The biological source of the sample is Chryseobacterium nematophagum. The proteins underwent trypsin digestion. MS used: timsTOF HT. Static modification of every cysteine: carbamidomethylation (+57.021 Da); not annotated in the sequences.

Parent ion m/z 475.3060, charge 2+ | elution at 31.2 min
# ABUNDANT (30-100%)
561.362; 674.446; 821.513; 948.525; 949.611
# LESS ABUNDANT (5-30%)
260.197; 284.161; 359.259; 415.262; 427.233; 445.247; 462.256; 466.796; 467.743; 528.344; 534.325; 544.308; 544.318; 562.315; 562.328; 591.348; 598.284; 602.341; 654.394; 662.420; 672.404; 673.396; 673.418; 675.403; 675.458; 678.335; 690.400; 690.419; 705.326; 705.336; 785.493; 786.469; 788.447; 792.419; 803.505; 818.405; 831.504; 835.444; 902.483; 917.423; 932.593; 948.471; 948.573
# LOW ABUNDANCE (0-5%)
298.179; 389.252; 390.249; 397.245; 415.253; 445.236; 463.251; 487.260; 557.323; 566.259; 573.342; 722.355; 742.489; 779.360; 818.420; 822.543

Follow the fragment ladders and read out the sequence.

A precursor at m/z 475.3060 with charge 2+ means a neutral mass of 948.597 Da.

y ladder from the C-terminus, baseline water + proton = 19.018:
y2 260.197: +241.179 = a gap that could be K + L/I
y(n) 561.362: +301.165 = a gap, not read here
y(n) 674.446: +113.084 = L/I
y(n) 821.513: +147.067 = F
From the final y ion to the whole peptide (MH+): 128.09 = K

From a start of one proton (1.007), the b ions read from the N-terminal end:
b(n) 389.252: +388.245 = a gap, not read here
b(n) 591.348: +202.096 = a gap that could be A + M, or T + T
b(n) 690.419: +99.071 = V
b(n) 803.505: +113.086 = L/I
Final b -> MH+ less water: 128.09 = K

Together the steps give KFL[202.096]VLK, with each open stretch written as its mass. Any L could be I.

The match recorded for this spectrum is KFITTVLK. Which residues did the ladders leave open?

202.096 Da is TT, whose residues add up to 202.095.
The peptide's calculated mass is 948.601 Da.

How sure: 99%
Identified fragments: 260.197 -> y(2), 389.252 -> b(3), 415.253 -> internal ITTV, 466.796 -> prec-NH3^2, 561.362 -> y(5), 573.342 -> b(5)-H2O, 591.348 -> b(5), 662.420 -> a(6), 672.404 -> b(6)-H2O, 673.396 -> b(6)-NH3, 674.446 -> y(6), 690.419 -> b(6), 785.493 -> b(7)-H2O, 786.469 -> b(7)-NH3, 803.505 -> b(7), 821.513 -> y(7), 949.611 -> prec